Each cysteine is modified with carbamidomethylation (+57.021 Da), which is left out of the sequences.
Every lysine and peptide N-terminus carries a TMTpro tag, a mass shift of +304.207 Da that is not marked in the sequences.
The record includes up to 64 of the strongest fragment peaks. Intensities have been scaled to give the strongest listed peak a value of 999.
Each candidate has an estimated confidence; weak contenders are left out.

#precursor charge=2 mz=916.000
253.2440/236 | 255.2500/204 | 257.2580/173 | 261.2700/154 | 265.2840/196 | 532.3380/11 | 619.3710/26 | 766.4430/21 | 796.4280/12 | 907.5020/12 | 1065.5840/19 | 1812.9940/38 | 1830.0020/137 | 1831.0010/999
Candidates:
1. NISFPATGCQK (0.90)
Modifications: only the fixed ones
Theoretical neutral mass: 1829.9955 Da
Intensity explained: 49%
Bonds covered: 4 of 10
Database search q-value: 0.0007
Precursor neutral mass: 1829.985 Da
Termini: one end was not made by the enzyme
Residues the ladder does not order: N1-I2, P5-T7, G8-K11
Assignments:
ion	m/z
b2	532.3380
b3	619.3710
b4	766.4430
y4	796.4280
precursor-NH3++	907.5020
y7	1065.5840
precursor	1831.0010

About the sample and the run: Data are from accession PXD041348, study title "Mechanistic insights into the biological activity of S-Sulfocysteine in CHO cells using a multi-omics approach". Origin (species): Cricetulus griseus. The sample: run type: fraction series; strain: CHO-K1 GS; material: cells; extract: tryptic peptides, high pH reversed-phase fraction; fraction: fraction 4. Enzyme used for proteolysis: trypsin. Spectra from timsTOF Pro.